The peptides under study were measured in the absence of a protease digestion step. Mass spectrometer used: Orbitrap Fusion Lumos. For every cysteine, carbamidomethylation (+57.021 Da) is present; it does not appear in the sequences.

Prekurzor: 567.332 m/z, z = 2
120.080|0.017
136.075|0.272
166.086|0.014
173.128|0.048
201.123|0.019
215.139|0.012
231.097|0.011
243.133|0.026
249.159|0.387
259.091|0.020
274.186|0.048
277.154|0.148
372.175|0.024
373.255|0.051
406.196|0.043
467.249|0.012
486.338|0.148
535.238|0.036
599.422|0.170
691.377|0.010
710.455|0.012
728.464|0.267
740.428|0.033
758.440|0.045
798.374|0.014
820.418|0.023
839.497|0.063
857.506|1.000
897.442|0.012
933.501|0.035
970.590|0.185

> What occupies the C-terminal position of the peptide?
V = valine.

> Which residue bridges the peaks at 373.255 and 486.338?
The separation is 113.083, consistent with leucine or isoleucine (L/I) at residue mass 113.084.

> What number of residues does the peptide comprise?
It has 9 residues.

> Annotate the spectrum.
- y2 +RV, 274.186
- y3 +V, 373.255
- y4 +L, 486.338
- y5 +I, 599.422
- y6 +E, 728.464
- y7 +E, 857.506
- y8 +L, 970.590
- b2 +YL, 277.154
- b3 +E, 406.196
- b4 +E, 535.238
- y6-H2O, 710.455
- y7-H2O, 839.497
- a2, 249.159
- internal-LE-CO, 215.139
- internal-EE-CO, 231.097
- internal-LE, 243.133
- internal-EE, 259.091
- internal-LEE, 372.175
- immonium Y, 136.075

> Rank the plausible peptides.
- YLEEILVRV (99%)

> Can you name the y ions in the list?
y2, y3, y4, y5, y6, y7 and y8.

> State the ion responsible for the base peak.
Identity of m/z 857.506: y7 - the last 7 residues (EEILVRV), charge 1+.

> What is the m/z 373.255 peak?
The peak at m/z 373.255 belongs to y3, i.e. the last 3 residues (VRV), charge 1+.